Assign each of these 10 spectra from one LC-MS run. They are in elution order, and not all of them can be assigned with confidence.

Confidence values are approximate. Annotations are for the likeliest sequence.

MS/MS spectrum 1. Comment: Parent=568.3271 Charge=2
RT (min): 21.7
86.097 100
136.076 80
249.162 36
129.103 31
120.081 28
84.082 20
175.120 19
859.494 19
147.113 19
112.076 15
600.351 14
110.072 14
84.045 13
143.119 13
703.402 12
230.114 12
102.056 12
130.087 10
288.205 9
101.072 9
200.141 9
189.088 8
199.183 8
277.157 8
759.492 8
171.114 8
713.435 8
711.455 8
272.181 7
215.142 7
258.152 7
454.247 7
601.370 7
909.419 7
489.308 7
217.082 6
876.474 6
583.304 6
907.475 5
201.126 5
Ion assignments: 147.113 = y1 +K; 489.308 = y4 +TLQ; 703.402 = y6 +DV; 859.494 = y7 +K(fo); 277.157 = b2 +YL; 129.103 = y1-H2O; 130.087 = y1-NH3; 249.162 = a2; 201.126 = internal-VT; 215.142 = internal-TL; 84.045 = Imm-Q-NH3; 84.082 = Imm-K-NH3; 86.097 = Imm-L/I; 101.072 = Imm-Q; 136.076 = Imm-Y
Best match: YLK(fo)DVTLQK
Confidence: moderate
Neutral mass: 1134.640 Da

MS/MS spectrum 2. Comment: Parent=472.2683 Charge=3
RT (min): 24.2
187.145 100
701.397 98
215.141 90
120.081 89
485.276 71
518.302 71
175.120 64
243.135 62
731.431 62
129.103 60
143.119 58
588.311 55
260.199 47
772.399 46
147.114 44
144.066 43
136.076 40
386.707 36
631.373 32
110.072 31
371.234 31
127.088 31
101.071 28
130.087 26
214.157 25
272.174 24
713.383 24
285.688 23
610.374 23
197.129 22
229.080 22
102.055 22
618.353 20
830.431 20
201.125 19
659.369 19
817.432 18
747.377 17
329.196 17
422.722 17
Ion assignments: 147.114 = y1 +K; 260.199 = y2 +L; 631.373 = y5 +LEE; 817.432 = y7 +DA; 371.234 = b3 +VK(me)E; 485.276 = b4 +N; 243.135 = b4++; 713.383 = b6 +ID; 129.103 = y1-H2O; 130.087 = y1-NH3; 102.055 = Imm-E
Best match: VK(me)ENIDALEELK
Confidence: low
Alternatives: VKE(me)NIDALEELK [very low]
Too few site-determining ions to place the modification firmly.
Neutral mass: 1413.783 Da

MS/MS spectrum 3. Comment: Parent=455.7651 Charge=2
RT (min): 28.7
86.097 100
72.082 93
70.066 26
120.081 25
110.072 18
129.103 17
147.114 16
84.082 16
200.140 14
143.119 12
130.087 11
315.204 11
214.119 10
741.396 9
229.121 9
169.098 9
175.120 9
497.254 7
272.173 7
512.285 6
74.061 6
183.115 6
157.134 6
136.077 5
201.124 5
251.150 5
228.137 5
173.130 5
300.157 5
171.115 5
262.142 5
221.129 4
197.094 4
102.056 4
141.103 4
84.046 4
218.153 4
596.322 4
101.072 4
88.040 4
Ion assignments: 147.114 = y1 +K; 218.153 = y2 +A; 315.204 = y3 +P; 497.254 = b4; 596.322 = b5 +V; 129.103 = y1-H2O; 130.087 = y1-NH3; 200.140 = y2-H2O; 201.124 = y2-NH3; 141.103 = internal-PA-CO; 169.098 = internal-PA; 251.150 = internal-LH; 70.066 = Imm-P; 72.082 = Imm-V; 84.082 = Imm-K-NH3; 86.097 = Imm-L/I; 110.072 = Imm-H; 120.081 = Imm-F
Best match: (fo)-AFLHVPAK
Confidence: low
Neutral mass: 909.516 Da

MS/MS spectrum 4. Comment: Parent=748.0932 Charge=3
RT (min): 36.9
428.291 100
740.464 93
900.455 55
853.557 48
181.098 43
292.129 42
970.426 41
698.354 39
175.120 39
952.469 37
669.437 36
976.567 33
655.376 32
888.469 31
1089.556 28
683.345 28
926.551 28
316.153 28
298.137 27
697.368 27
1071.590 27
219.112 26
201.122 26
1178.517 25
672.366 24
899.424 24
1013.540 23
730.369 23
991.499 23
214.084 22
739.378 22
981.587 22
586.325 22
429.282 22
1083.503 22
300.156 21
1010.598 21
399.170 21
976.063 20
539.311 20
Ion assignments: 428.291 = y4; 669.437 = y6 +LQ; 740.464 = y7 +A; 853.557 = y8 +I; 976.063 = y19++; 292.129 = b2 +YQ; 1089.556 = b10; 539.311 = y5-NH3; 316.153 = internal-DVT; 976.567 = y19++ isotope
Best match: YQEALAK(me)GDVTAQIALQPALK
Confidence: very low
Alternatives: YQE(me)ALAKGDVTAQIALQPALK [very low]; YQEALAKGD(me)VTAQIALQPALK [very low]
Too few site-determining ions to place the modification firmly.
Neutral mass: 2241.258 Da

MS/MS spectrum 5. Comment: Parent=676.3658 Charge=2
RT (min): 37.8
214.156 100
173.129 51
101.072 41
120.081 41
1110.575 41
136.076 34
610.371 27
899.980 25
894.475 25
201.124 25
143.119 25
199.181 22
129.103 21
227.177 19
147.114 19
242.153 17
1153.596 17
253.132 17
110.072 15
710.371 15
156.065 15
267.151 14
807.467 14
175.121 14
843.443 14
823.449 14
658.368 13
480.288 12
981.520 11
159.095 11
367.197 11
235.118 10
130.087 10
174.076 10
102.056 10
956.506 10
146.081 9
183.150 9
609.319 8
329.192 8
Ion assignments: 147.114 = y1 +K; 367.197 = y3 +GY; 480.288 = y4 +L; 609.319 = y5 +E; 710.371 = y6 +T; 823.449 = y7 +L; 1110.575 = y10 +SEA; 242.153 = b2 +(cam)-AL; 129.103 = y1-H2O; 130.087 = y1-NH3; 101.072 = a1; 214.156 = a2; 102.056 = Imm-E; 136.076 = Imm-Y
Best match: (cam)-ALSEALTELGYK
Confidence: moderate
Neutral mass: 1350.717 Da

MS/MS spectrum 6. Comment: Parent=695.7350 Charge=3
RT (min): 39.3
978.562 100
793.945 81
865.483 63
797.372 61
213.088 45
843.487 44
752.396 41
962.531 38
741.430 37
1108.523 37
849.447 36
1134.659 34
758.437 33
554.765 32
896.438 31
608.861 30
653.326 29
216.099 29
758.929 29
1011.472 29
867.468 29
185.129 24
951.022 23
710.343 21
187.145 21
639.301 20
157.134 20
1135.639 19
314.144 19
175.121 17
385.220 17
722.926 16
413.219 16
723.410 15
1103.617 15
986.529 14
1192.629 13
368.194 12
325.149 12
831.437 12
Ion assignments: 175.121 = y1 +R; 741.430 = y7; 1103.617 = y10 +GYK(me); 608.861 = y11++ +L; 722.926 = y13++ +LD; 758.437 = y14++ +A; 793.945 = y15++ +A; 843.487 = y16++ +V; 951.022 = y18++ +SQ; 986.529 = y19++ +A; 185.129 = b2 +IA; 723.410 = y7-H2O; 157.134 = a2
Best match: IASQVAALDLGYK(me)PGVEAIR
Confidence: high
Error: +9.7 ppm
Bond coverage: 10 of 19
Neutral mass: 2084.183 Da

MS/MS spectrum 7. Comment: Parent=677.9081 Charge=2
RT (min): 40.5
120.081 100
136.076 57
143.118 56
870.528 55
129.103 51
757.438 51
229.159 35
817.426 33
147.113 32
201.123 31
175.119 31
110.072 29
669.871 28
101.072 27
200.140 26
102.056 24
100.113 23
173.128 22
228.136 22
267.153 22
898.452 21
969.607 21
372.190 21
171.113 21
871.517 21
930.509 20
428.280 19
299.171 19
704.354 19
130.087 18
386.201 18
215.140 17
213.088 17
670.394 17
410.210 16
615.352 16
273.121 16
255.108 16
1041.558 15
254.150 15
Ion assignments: 229.159 = y2 +PL; 428.280 = y4 +GK(me); 757.438 = y7 +SLE; 870.528 = y8 +I; 969.607 = y9 +V; 171.113 = b2 +LG; 228.136 = b3 +G; 386.201 = b5 +SA; 143.118 = a2; 200.140 = a3; 273.121 = internal-GGSA; 102.056 = Imm-E
Best match: LGGSAVISLEGK(me)PL
Confidence: high
Error: +11.0 ppm
Bond coverage: 7 of 13
Neutral mass: 1353.802 Da

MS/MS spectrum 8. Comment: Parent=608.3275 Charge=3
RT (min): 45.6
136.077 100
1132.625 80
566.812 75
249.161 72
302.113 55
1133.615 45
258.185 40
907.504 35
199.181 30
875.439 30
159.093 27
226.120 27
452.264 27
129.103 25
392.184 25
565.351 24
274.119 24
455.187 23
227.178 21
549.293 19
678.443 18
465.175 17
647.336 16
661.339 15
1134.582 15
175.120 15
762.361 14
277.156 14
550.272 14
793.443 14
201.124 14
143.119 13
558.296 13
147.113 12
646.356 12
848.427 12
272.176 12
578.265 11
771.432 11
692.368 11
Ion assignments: -
Best match: unassigned
Neutral mass: 1821.961 Da

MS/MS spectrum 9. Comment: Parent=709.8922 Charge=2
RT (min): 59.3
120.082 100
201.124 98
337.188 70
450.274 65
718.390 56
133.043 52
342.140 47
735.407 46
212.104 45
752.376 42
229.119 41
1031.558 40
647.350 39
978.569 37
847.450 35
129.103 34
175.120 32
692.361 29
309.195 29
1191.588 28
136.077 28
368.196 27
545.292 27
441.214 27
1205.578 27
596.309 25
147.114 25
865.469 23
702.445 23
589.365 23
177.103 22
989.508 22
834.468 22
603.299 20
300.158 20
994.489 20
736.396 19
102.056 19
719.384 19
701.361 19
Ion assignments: 175.120 = y1 +R; 865.469 = y7; 978.569 = y8 +I; 342.140 = b4; 441.214 = b5 +V; 368.196 = y6-NH3++; 701.361 = precursor-NH3++; 136.077 = Imm-Y
Best match: (fo)-GAQGVILVYDVTR
Confidence: very low
Neutral mass: 1417.770 Da

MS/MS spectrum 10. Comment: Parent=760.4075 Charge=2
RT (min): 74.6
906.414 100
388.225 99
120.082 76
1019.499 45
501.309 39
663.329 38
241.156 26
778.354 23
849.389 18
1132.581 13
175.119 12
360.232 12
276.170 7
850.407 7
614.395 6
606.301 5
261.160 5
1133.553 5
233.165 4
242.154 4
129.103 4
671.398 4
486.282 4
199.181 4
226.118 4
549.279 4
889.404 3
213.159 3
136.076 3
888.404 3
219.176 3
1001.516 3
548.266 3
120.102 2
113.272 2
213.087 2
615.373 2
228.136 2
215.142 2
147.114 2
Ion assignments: 175.119 = y1 +R; 276.170 = y2 +T; 549.279 = y4 +C(cam)I; 606.301 = y5 +G; 663.329 = y6 +G; 778.354 = y7 +D; 849.389 = y8 +A; 906.414 = y9 +G; 1019.499 = y10 +L; 1132.581 = y11 +L; 241.156 = b2 +(fo)-VL; 388.225 = b3 +F; 501.309 = b4 +L; 614.395 = b5 +L; 888.404 = y9-H2O; 213.159 = a2; 360.232 = a3; 215.142 = internal-IT; 233.165 = internal-LF-CO; 261.160 = internal-LF; 120.082 = Imm-F; 889.404 = y9-H2O isotope
Best match: (fo)-VLFLLGADGGC(cam)ITR
Confidence: high
Error: +9.2 ppm
Bond coverage: 11 of 13
Neutral mass: 1518.800 Da

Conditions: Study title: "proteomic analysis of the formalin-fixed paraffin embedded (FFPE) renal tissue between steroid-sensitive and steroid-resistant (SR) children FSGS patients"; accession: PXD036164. Organism: Homo sapiens. Pediatric focal segmental glomerulosclerosis patients were compared by steroid response to find proteins and pathways linked to steroid resistance. Formalin-fixed paraffin-embedded renal biopsies from steroid-sensitive and steroid-resistant patients were profiled by label-free LC-MS/MS proteomics. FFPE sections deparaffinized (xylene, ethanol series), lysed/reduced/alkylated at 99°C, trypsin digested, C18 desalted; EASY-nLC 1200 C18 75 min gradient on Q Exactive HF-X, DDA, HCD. Sample conditions: material: kidney biopsy, formalin-fixed paraffin-embedded; clinical group: focal segmental glomerulosclerosis (children). enzyme=trypsin. Fragmentation technique: HCD.